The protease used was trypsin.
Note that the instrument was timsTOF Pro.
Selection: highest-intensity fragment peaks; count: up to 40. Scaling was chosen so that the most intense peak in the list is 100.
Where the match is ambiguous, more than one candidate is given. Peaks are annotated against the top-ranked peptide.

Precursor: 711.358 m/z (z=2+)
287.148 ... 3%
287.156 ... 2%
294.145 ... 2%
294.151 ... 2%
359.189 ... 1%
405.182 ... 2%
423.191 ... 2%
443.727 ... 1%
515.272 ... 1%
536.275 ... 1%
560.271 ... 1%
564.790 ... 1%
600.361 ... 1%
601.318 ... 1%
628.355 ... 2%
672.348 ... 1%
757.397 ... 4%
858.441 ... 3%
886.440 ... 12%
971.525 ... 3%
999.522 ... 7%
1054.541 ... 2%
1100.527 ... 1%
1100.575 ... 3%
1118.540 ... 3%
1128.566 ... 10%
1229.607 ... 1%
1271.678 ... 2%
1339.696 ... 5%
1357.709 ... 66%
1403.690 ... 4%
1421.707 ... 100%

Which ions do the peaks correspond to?
y2 = 294.151 | y3 = 423.191 | y4 = 536.275 | y9 = 1118.540 | b4 = 515.272 | b5 = 628.355 | b6 = 757.397 | b7 = 886.440 | b7^2+ = 443.727 | b8 = 999.522 | b9 = 1128.566 | b9^2+ = 564.790 | y3-H2O = 405.182 | y5-CH4SO = 601.318 | y9-CH4SO = 1054.541 | y9-H2O = 1100.527 | b2-NH3 = 287.148 | a5 = 600.361 | a7 = 858.441 | a8 = 971.525 | a9 = 1100.575 | precursor = 1421.707

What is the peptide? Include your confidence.
FRPNIEEIEM(+15.99)K, very strong

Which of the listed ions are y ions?
y2, y3, y4 and y9.

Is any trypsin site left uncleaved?
Missed sites: 0.

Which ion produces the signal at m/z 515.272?
Peak at m/z 515.272, assigned b4: the first 4 residues (FRPN), charge 1+.